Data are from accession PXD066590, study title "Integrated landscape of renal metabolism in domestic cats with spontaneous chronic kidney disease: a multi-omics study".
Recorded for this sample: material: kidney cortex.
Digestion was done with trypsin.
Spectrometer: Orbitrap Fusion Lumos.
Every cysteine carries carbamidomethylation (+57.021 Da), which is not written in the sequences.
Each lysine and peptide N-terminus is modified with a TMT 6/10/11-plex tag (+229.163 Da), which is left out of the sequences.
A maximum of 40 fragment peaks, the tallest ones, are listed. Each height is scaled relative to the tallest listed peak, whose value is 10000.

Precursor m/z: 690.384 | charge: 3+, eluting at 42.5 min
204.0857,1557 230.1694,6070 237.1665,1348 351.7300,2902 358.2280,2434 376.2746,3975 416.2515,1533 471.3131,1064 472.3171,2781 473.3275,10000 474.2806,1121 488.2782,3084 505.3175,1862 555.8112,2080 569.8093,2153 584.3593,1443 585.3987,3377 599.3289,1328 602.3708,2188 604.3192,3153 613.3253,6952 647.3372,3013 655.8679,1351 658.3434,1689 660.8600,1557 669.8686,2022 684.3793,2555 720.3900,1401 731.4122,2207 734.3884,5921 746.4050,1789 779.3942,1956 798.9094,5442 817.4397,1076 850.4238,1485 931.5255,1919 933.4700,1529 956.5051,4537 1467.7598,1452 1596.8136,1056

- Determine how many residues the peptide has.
  Peptide length = 12 residues.

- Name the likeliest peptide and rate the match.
  KDEGSYSLEEPK
Match probability: 99%

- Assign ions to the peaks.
  y1: 376.27
y2: 473.33
y2^2: 237.17
y3: 602.37
y4: 731.41
y6: 931.53
b2^2: 351.73
b3^2: 416.25
b5^2: 488.28
b6^2: 569.81
b7^2: 613.33
b8^2: 669.87
b9: 1467.76
b9^2: 734.39
b10: 1596.81
b10^2: 798.91
y3-H2O: 584.36
b7-H2O^2: 604.32
b8-H2O^2: 660.86
parent-H2O^3: 684.38
cleaved tag: 230.17